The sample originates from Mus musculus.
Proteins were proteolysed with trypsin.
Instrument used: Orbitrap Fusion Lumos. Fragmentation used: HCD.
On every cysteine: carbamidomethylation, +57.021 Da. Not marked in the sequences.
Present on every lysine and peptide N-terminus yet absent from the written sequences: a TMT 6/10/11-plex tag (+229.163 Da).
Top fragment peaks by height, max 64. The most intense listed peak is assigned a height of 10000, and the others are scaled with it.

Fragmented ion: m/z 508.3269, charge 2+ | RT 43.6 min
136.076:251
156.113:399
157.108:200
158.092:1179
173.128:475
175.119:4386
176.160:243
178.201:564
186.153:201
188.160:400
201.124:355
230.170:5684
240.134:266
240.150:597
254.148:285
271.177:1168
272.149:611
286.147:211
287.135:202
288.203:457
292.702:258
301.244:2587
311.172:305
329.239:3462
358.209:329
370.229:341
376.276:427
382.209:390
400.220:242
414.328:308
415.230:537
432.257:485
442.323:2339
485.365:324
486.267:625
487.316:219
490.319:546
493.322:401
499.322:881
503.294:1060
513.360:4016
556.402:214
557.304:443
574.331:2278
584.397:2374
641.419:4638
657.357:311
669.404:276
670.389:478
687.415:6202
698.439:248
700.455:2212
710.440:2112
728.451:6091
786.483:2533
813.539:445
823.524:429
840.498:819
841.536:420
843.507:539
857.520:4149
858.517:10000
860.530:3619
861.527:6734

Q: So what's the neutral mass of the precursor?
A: It comes to 1014.639 Da, via (m/z − 1.00728) × 2.

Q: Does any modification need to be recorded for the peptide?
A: No, nothing to report.

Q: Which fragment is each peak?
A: 157.108 = y1-H2O+; 158.092 = y1-NH3+; 173.128 = int. SL-CO; 175.119 = y1+; 201.124 = int. SL; 230.170 = tag ion; 271.177 = y2-NH3+; 287.135 = int. AAGS; 288.203 = y2+; 301.244 = a1+; 329.239 = b1+; 358.209 = y3-NH3+; 414.328 = a2+; 415.230 = y4-NH3+; 432.257 = y4+; 442.323 = b2+; 485.365 = a3+; 486.267 = y5-NH3+; 499.322 = precursor-H2O++; 503.294 = y5+; 513.360 = b3+; 556.402 = a4+; 557.304 = y6-NH3+; 574.331 = y6+; 584.397 = b4+; 641.419 = b5+; 669.404 = y7-H2O+; 670.389 = y7-NH3+; 687.415 = y7+; 700.455 = a6+; 710.440 = b6-H2O+; 728.451 = b6+; 813.539 = a7+; 823.524 = b7-H2O+; 841.536 = b7+

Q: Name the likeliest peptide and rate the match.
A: VLAAGSLR
Confidence: 0.99

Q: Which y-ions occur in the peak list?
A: y1, y2, y4, y5, y6 and y7.